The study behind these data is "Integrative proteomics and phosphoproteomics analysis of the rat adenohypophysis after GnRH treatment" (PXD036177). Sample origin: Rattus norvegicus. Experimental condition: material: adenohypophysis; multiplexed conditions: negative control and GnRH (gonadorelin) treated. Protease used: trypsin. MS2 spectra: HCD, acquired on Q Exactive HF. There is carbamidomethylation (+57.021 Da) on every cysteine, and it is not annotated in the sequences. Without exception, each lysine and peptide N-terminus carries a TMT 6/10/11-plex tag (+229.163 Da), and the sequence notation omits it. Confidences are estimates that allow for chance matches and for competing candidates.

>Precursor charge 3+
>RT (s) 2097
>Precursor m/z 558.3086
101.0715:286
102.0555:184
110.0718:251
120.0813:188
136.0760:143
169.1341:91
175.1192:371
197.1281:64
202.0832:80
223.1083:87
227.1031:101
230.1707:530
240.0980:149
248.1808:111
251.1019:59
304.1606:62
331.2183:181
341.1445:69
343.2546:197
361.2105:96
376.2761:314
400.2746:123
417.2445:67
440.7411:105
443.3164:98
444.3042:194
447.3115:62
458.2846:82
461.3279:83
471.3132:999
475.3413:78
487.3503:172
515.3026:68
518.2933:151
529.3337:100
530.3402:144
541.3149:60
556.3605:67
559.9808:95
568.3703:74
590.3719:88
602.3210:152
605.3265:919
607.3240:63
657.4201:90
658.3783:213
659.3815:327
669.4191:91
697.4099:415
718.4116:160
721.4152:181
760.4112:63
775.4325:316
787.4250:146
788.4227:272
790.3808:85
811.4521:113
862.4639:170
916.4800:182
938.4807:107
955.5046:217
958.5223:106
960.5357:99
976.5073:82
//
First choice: LGAPENSGISTLER, probability 0.99
Modified residues: only the fixed ones
Elemental formula: C68[13C]4H122N19[15N]O25
Calculated mass: 1671.8995 Da
Explained intensity: 51%
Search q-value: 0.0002
Species: Rattus norvegicus
Measured neutral mass: 1671.904 Da
Peaks accounted for:
imm. E	102.06
y(1)	175.12
int NS	202.08
int PE	227.10
cleaved tag	230.17
y(2)	304.16
int PEN	341.14
b(1)	343.25
b(2)	400.27
y(3)	417.24
a(3)	443.32
b(3)	471.31
y(4)	518.29
b(4)	568.37
y(5)	605.33
b(5)	697.41
y(6)	718.41
y(7)	775.43
b(6)	811.45
y(8)	862.46
b(8)-NH3	938.48
b(8)	955.50
y(9)	976.51